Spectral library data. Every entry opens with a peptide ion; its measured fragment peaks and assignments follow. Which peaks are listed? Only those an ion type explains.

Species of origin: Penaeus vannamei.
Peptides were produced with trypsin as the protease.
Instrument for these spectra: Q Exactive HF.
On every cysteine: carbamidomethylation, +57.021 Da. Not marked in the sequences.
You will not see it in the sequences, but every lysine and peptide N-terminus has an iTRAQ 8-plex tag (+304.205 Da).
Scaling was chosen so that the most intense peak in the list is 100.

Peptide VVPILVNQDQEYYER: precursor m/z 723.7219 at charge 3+
1. 101.071 : 12 Q immonium
2. 102.055 : 10 E immonium
3. 136.075 : 45 Y immonium
4. 175.119 : 49 y1
5. 304.160 : 11 y2
6. 404.278 : 64 b1
7. 467.221 : 11 y3
8. 503.346 : 100 b2
9. 630.288 : 21 y4
10. 713.483 : 58 b4
11. 826.564 : 29 b5
12. 887.380 : 23 y6
13. 1002.420 : 20 y7
14. 1130.463 : 10 y8
15. 1244.520 : 19 y9
Estimated confidence: secure